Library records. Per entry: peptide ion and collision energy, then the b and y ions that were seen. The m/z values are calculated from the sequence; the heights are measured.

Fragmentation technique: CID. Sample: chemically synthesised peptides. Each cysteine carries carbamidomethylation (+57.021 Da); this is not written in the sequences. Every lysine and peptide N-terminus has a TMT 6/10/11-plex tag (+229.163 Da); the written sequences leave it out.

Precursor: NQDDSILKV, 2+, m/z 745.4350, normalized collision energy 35
[
344.213 / 7 = b1
472.272 / 8 = b2
475.344 / 19 = y2
587.299 / 50 = b3
588.428 / 27 = y3
686.895 / 100 = b8++
701.512 / 29 = y4
702.326 / 77 = b4
788.544 / 70 = y5
789.358 / 28 = b5
902.442 / 16 = b6
903.571 / 48 = y6
1015.526 / 18 = b7
1018.598 / 9 = y7
1146.657 / 7 = y8
]

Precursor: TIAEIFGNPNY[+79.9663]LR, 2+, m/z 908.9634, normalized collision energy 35
[
288.203 / 2 = y2
331.218 / 20 = b1
444.302 / 26 = b2
515.339 / 31 = b3
531.233 / 5 = y3
644.382 / 88 = b4
645.276 / 25 = y4
742.328 / 100 = y5
743.858 / 22 = y12++
757.466 / 92 = b5
856.371 / 20 = y6
913.393 / 7 = y7
961.556 / 21 = b7
1060.461 / 71 = y8
1075.599 / 81 = b8
1172.651 / 5 = b9
1173.545 / 45 = y9
1286.694 / 7 = b10
1302.588 / 11 = y10
1373.625 / 37 = y11
1486.709 / 14 = y12
1529.724 / 4 = b11
1642.808 / 12 = b12
]

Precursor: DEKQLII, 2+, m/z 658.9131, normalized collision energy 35
[
345.197 / 7 = b1
474.240 / 4 = b2
480.282 / 27 = b4++
536.824 / 96 = b5++
593.366 / 100 = b6++
831.498 / 1 = b3
843.586 / 6 = y5
959.556 / 1 = b4
972.629 / 5 = y6
1072.640 / 1 = b5
]

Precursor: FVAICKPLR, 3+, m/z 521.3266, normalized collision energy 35
[
175.119 / 13 = y1
371.760 / 4 = y4++
377.239 / 12 = b1
385.256 / 12 = y3
451.776 / 4 = y5++
476.307 / 12 = b2
508.318 / 6 = y6++
543.836 / 16 = y7++
547.344 / 21 = b3
589.362 / 100 = b6++
593.371 / 23 = y8++
637.888 / 4 = b7++
660.428 / 10 = b4
694.430 / 43 = b8++
742.514 / 2 = y4
820.459 / 4 = b5
902.544 / 4 = y5
1015.628 / 2 = y6
1086.666 / 2 = y7
]

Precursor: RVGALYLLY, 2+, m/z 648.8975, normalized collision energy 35
[
295.165 / 5 = y2
363.745 / 2 = b5++
445.276 / 21 = b6++
501.819 / 77 = b7++
558.361 / 100 = b8++
613.398 / 2 = b4
726.482 / 3 = b5
889.546 / 11 = b6
1002.630 / 21 = b7
1115.714 / 3 = b8
]

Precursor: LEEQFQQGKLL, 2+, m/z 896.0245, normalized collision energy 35
[
343.254 / 34 = b1
458.295 / 5 = y6++
472.297 / 24 = b2
595.858 / 3 = y8++
601.339 / 33 = b3
602.444 / 21 = y3
659.465 / 35 = y4
660.380 / 19 = y9++
724.901 / 5 = y10++
729.398 / 30 = b4
773.935 / 87 = b9++
787.524 / 22 = y5
830.477 / 100 = b10++
876.466 / 26 = b5
915.582 / 13 = y6
1004.525 / 24 = b6
1062.651 / 15 = y7
1132.584 / 15 = b7
1189.605 / 9 = b8
1190.709 / 25 = y8
1319.752 / 15 = y9
1448.795 / 21 = y10
1546.863 / 3 = b9
]

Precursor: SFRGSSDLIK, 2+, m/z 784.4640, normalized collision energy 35
[
317.202 / 3 = b1
376.276 / 45 = y1
382.716 / 1 = b5++
464.271 / 2 = b2
474.782 / 6 = y7++
483.746 / 5 = b7++
489.360 / 6 = y2
540.288 / 5 = b8++
552.832 / 3 = y8++
596.830 / 7 = b9++
602.444 / 100 = y3
620.372 / 14 = b3
626.367 / 11 = y9++
677.393 / 12 = b4
717.471 / 15 = y4
764.425 / 3 = b5
851.457 / 3 = b6
891.535 / 5 = y6
948.556 / 19 = y7
966.484 / 100 = b7
1079.568 / 5 = b8
1104.657 / 2 = y8
1192.652 / 22 = b9
]